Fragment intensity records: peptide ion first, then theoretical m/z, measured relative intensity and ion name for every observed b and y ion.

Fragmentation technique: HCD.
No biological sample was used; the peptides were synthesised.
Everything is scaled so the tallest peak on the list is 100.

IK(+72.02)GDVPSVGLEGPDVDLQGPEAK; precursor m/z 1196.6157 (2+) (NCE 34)
[147.113,9] <y1>
[218.150,22] <y2>
[314.207,83] <b2>
[371.229,20] <b3>
[444.245,59] <y4>
[486.256,100] <b4>
[501.267,74] <y5>
[585.324,22] <b5>
[629.325,25] <y6>
[742.409,53] <y7>
[769.409,17] <b7>
[857.436,34] <y8>
[904.457,23] <y18++>
[956.505,36] <y9>
[1168.584,43] <y11>
[1225.606,99] <y12>
[1354.649,35] <y13>
[1467.733,18] <y14>
[1524.754,67] <y15>
[1623.822,14] <y16>
[1710.854,10] <y17>
[1807.907,89] <y18>

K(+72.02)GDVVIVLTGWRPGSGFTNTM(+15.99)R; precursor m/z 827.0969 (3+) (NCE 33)
[175.119,24] <y1>
[212.105,6] <y3++>
[258.145,29] <b2>
[373.172,100] <b3>
[472.240,40] <b4>
[571.309,22] <b5>
[713.338,6] <y12++>
[741.849,12] <y13++>
[792.373,16] <y14++>
[848.915,18] <y15++>
[898.449,27] <y16++>
[954.991,49] <y17++>
[1004.525,34] <y18++>
[1054.059,10] <y19++>
[1079.568,17] <b20++>
[1083.489,9] <y10>
[1111.573,8] <y20++>
[1140.084,8] <y21++>

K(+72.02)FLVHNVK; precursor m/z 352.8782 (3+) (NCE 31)
[147.113,87] <y1>
[246.181,11] <y2>
[298.679,28] <y5++>
[348.192,45] <b2>
[349.205,45] <b5++>
[355.221,29] <y6++>
[360.224,68] <y3>
[406.227,36] <b6++>
[428.756,63] <y7++>
[461.276,67] <b3>
[497.283,100] <y4>
[560.344,11] <b4>
[596.352,99] <y5>
[697.403,6] <b5>
[709.436,20] <y6>
[811.446,8] <b6>
[856.504,5] <y7>

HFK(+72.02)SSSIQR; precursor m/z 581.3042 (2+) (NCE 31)
[175.119,28] <y1>
[285.135,58] <b2>
[303.178,4] <y2>
[416.262,2] <y3>
[430.219,2] <b7++>
[439.241,3] <y7++>
[485.251,6] <b3>
[503.294,9] <y4>
[512.775,7] <y8++>
[590.326,8] <y5>
[659.315,1] <b5>
[677.358,58] <y6>
[746.347,4] <b6>
[859.431,3] <b7>
[877.474,100] <y7>
[987.489,1] <b8>
[1024.542,61] <y8>

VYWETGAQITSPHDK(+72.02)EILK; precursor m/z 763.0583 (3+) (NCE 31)
[147.113,73] <y1>
[187.144,4] <y3++>
[260.197,37] <y2>
[263.139,45] <b2>
[373.281,6] <y3>
[409.237,1] <y6++>
[449.218,16] <b3>
[477.766,12] <y7++>
[502.324,4] <y4>
[526.293,19] <y8++>
[569.809,13] <y9++>
[578.261,6] <b4>
[620.333,8] <y10++>
[676.875,5] <y11++>
[679.309,9] <b5>
[702.440,16] <y5>
[740.904,6] <y12++>
[776.422,27] <y13++>
[804.933,22] <y14++>
[817.467,14] <y6>
[855.457,83] <y15++>
[919.978,19] <y16++>
[954.525,6] <y7>
[1013.018,14] <y17++>
[1051.578,32] <y8>
[1138.610,39] <y9>
[1236.589,1] <b11>
[1239.658,100] <y10>
[1352.742,17] <y11>
[1480.801,6] <y12>

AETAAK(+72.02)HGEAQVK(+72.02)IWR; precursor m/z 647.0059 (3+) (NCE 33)
[175.119,42] <y1>
[201.087,80] <b2>
[302.135,16] <b3>
[337.703,5] <y4++>
[361.198,42] <y2>
[387.237,7] <y5++>
[474.282,49] <y3>
[484.228,3] <b9++>
[519.746,5] <b10++>
[648.346,70] <y10++>
[674.398,83] <y4>
[748.404,21] <y11++>
[773.467,60] <y5>
[781.384,4] <b7>
[783.923,33] <y12++>
[819.442,38] <y13++>
[838.405,10] <b8>
[869.965,87] <y14++>
[901.525,23] <y6>
[934.487,19] <y15++>
[967.448,12] <b9>
[972.562,31] <y7>
[1038.485,11] <b10>
[1101.605,17] <y8>
[1158.627,100] <y9>
[1166.544,12] <b11>
[1265.612,8] <b12>
[1295.686,40] <y10>

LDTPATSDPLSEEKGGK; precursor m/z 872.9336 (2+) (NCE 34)
[147.113,32] <y1>
[229.118,6] <b2>
[261.156,16] <y3>
[330.166,29] <b3>
[518.293,100] <y5>
[647.336,70] <y6>
[686.336,15] <b7>
[847.452,83] <y8>
[1146.564,7] <y11>

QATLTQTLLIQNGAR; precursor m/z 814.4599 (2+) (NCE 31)
[175.119,84] <y1>
[200.103,91] <b2>
[301.151,45] <b3>
[303.178,13] <y3>
[417.220,50] <y4>
[442.769,3] <y8++>
[515.282,23] <b5>
[545.279,89] <y5>
[658.363,58] <y6>
[664.388,10] <y12++>
[714.912,5] <y13++>
[744.389,2] <b7>
[771.447,95] <y7>
[884.531,41] <y8>
[970.557,4] <b9>
[985.579,59] <y9>
[1113.637,57] <y10>
[1214.685,100] <y11>
[1327.769,25] <y12>
[1428.817,34] <y13>
[1499.854,6] <y14>